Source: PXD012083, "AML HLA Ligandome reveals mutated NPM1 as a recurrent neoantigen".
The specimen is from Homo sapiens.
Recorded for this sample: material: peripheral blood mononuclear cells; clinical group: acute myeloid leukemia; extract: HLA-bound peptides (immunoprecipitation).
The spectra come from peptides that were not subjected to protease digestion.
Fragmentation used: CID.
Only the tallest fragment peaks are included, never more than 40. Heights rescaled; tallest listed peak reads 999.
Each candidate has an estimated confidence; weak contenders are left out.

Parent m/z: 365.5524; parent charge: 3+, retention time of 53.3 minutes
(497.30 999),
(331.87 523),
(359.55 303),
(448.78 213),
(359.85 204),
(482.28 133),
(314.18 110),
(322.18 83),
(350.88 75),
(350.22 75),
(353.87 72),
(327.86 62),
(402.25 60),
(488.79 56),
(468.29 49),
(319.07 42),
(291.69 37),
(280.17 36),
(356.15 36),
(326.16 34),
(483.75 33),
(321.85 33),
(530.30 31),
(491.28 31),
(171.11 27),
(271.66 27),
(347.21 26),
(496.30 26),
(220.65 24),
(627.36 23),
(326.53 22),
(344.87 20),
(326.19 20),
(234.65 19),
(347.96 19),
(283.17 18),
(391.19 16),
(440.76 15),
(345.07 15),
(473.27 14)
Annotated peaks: 171.11 is a2; 234.65 is b4^2; 283.17 is b5^2; 314.18 is y5^2; 331.87 is y8^3; 347.21 is b6^2; 359.55 is precursor-H2O^3; 402.25 is y3; 448.78 is y7^2; 468.29 is b4; 473.27 is b8-H2O^2; 482.28 is b8^2; 488.79 is y8-NH3^2; 497.30 is y8^2; 530.30 is y4; 627.36 is y5
Putative peptide: TPRLPQRNL
Assignment confidence: confident, 99%
Alternative assignments: -
Modifications: none
Chemical formula: C47H83N17O13
Precursor mass error: -0.2 ppm
Share of listed intensity explained: 71%
Bonds covered: 6 of 8
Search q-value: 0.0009
Measured neutral mass: 1093.635 Da
Residues the ladder does not order: R3-L4, R7-N8